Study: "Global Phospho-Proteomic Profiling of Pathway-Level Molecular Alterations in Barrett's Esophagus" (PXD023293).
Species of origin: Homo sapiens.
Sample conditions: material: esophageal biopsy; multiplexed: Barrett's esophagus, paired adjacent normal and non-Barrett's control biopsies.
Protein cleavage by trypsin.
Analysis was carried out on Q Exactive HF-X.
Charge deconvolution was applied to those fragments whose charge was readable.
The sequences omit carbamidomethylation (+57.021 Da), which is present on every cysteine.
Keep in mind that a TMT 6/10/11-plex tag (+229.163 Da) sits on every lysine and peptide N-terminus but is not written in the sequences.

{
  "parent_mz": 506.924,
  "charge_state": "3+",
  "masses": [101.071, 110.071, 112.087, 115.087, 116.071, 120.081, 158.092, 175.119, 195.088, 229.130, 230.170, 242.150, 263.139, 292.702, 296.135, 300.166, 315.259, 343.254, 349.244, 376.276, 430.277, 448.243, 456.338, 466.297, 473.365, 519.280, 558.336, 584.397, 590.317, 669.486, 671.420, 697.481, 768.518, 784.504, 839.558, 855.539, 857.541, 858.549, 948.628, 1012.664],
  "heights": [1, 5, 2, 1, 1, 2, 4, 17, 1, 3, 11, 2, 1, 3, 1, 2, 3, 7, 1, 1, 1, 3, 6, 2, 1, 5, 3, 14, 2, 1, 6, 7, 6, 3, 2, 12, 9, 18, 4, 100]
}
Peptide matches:
1. SMAASGNLGHTPF - 60%
2. none of these - 40%
Interpreted peaks: 110.07 -> Imm-H, 120.08 -> Imm-F, 230.17 -> tag ion, 263.14 -> y2, 448.24 -> b2, 519.28 -> b3, 590.32 -> b4